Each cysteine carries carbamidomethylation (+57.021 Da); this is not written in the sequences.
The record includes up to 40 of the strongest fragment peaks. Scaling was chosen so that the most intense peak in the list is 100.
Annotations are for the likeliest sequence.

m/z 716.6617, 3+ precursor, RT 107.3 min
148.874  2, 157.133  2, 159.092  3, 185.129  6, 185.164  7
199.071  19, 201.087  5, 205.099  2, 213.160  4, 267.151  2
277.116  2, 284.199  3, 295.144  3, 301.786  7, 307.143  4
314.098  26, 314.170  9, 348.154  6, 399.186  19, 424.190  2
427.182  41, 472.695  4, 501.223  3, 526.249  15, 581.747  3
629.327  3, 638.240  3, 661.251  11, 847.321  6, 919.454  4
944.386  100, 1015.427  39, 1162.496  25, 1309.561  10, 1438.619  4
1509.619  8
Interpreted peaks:
| m/z | ion |
|---|---|
| 944.39 | y7 |
| 427.18 | b4 |
| 1015.43 | y8 |
| 314.10 | b3 |
| 1162.50 | y9 |
| 199.07 | b2 |
| 399.19 | a4 |
| 526.25 | b5 |
| 661.25 | y5 |
| 1309.56 | y10 |
| 314.17 | internal LAE |
| 1509.62 | y12 |
| 185.16 | internal IV-CO |
| 847.32 | y6 |
| 348.15 | internal AEF |
| 185.13 | internal LA |
| 201.09 | internal AE |
| 307.14 | y2 |
| 472.70 | y7(2+) |
| 1438.62 | y11 |
| 213.16 | internal IV |
| 501.22 | y4 |
| 581.75 | y9(2+) |
| 284.20 | internal VLA |
| 295.14 | internal FF |
| 159.09 | imm. W |
| 157.13 | internal LA-CO |
| 424.19 | internal EFF |
| 277.12 | internal EF |
First choice: TN[-17.0265]DIVLAEFFAPWCGHCK
Match confidence: more likely than not
Observed mass: 2146.963 Da

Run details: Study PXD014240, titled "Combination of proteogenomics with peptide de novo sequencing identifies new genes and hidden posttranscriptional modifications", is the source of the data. Organism: Sordaria macrospora. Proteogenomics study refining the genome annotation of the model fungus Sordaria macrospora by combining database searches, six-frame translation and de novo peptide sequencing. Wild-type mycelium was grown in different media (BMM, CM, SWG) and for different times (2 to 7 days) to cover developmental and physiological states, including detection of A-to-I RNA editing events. Conditions of this sample: strain: R19027 (wild type); genotype: wild type; genome: PRJNA391581; material: mycelium; time: 7 days; medium: BMM liquid medium; method: trypsin digestion, pH 8. Digest: trypsin.